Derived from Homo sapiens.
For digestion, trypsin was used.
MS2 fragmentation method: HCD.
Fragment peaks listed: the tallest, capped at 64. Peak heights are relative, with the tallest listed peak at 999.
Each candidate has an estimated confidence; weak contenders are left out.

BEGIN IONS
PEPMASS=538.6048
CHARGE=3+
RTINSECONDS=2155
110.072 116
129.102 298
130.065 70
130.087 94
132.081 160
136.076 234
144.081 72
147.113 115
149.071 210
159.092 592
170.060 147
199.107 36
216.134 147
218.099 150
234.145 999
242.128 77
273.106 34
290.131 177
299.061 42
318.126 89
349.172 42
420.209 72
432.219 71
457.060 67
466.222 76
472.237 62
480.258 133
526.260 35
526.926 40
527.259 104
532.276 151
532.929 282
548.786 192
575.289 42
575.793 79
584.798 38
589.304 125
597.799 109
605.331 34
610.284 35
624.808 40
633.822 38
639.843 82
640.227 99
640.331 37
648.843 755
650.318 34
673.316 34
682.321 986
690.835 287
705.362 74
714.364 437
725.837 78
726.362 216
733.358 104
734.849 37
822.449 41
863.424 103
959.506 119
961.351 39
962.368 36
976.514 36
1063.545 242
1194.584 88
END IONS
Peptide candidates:
* WMSLHHRFVADSK	confident, 99%
PTMs: none; Chemical formula: C73H108N22O18S; Protein: Platelet-activating factor acetylhydrolase IB subunit alpha1 (PAFAH1B3, Q15102); Protein's organism: Homo sapiens; Precursor neutral mass: 1612.793 Da; Order taken from the database: R7-V9
Peak labels: 110.07 = imm(H) | 129.10 = y1-H2O | 130.09 = y1-NH3 | 147.11 = y1 | 159.09 = imm(W) | 216.13 = y2-H2O | 234.15 = y2 | 290.13 = a2 | 318.13 = b2 | 349.17 = y3 | 420.21 = y4 | 466.22 = b7-NH3++ | 480.26 = y8++ | 532.93 = p-NH3+++ | 548.79 = y9++ | 597.80 = b9++ | 605.33 = y10++ | 624.81 = b10-NH3++ | 639.84 = y11-H2O++ | 640.33 = y11-NH3++ | 648.84 = y11++ | 682.32 = b11-NH3++ | 690.84 = b11++ | 705.36 = y12-H2O++ | 714.36 = y12++ | 725.84 = b12-NH3++ | 822.45 = y7 | 959.51 = y8